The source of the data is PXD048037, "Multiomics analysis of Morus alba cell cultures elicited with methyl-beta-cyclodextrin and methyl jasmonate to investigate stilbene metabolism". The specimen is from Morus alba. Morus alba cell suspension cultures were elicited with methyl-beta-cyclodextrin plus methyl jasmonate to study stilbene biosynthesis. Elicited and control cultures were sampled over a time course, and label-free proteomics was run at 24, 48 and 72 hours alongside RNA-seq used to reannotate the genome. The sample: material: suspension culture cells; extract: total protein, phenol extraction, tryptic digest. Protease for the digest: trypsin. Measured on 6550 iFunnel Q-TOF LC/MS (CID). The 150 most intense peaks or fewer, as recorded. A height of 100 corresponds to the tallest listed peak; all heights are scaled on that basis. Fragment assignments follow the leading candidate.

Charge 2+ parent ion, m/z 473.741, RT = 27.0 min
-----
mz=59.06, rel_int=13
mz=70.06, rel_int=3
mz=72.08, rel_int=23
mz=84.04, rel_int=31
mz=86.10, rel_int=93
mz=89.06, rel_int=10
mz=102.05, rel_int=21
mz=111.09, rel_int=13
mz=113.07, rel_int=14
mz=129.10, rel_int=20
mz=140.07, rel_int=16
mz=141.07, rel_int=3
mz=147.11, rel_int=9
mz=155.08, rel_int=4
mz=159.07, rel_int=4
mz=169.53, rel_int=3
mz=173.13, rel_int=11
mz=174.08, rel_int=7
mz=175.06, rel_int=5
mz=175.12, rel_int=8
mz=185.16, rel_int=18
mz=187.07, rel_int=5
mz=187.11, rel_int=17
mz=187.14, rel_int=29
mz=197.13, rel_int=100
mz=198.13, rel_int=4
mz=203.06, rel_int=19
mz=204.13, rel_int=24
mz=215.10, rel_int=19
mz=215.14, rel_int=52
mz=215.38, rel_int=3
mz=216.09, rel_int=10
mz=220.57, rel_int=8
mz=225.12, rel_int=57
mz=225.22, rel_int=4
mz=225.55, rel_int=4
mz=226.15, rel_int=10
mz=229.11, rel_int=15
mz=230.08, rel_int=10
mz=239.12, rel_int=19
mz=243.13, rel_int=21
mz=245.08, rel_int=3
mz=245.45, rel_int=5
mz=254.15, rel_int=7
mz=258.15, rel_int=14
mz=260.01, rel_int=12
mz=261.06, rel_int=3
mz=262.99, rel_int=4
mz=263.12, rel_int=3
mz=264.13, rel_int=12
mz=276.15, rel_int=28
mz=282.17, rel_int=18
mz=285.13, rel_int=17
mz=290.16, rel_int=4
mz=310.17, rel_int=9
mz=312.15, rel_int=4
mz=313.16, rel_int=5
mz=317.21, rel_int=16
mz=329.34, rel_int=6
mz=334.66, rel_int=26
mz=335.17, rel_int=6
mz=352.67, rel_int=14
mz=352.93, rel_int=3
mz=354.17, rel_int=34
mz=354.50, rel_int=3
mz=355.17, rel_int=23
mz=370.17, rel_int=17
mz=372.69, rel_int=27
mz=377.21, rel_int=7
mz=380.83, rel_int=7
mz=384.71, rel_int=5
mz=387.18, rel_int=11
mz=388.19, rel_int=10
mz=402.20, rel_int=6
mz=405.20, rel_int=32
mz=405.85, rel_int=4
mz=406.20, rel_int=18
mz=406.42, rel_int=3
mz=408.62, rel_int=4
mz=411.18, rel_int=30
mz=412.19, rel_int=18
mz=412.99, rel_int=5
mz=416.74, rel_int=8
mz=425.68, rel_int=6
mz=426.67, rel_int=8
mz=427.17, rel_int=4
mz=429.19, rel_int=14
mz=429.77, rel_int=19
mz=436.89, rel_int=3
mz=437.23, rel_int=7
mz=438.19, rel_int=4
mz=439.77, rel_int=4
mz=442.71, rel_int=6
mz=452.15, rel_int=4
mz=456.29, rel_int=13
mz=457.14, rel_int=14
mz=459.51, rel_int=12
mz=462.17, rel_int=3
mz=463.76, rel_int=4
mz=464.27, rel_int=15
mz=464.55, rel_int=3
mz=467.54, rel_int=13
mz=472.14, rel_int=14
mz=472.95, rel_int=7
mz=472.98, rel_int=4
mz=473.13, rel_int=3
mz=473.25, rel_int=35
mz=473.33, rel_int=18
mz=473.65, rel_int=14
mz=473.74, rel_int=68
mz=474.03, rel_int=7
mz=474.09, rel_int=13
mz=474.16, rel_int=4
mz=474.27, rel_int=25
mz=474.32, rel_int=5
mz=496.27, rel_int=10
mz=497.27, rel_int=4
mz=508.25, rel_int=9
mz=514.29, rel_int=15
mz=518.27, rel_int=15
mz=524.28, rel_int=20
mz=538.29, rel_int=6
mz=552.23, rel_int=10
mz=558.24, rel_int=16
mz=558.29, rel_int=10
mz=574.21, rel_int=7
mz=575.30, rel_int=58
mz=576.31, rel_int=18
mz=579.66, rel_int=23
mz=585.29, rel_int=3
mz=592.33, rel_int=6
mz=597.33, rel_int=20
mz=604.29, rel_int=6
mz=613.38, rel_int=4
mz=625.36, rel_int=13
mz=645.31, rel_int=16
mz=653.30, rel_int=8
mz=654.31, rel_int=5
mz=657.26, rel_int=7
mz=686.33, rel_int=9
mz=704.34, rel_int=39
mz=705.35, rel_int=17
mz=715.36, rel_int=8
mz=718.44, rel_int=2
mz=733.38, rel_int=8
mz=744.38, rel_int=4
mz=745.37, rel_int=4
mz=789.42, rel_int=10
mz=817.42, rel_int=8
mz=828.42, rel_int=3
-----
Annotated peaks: 276.15 y2 | 405.20 y3 | 518.27 y4 | 575.30 y5 | 704.34 y6 | 352.67 y6^2 | 817.42 y7 | 243.13 b2 | 429.19 b4 | 387.18 y3-H2O | 686.33 y6-H2O | 225.12 b2-H2O | 411.18 b4-H2O | 524.28 b5-H2O | 653.30 b6-H2O | 102.05 a1 | 215.14 a2 | 473.74 precursor^2 | 84.04 immonium E-H2O | 86.10 immonium L/I | 406.20 y3 M+1 | 705.35 y6 M+1
Assignment: ELEGLEEK
Confidence: 0.99
Other candidates: none
Modified residues: none; Formula: C40H67N9O17; Matched intensity: 33%; Bonds covered: 6 of 7; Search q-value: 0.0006; Measured neutral mass: 945.467 Da; Residues whose order the peaks leave open: E7-K8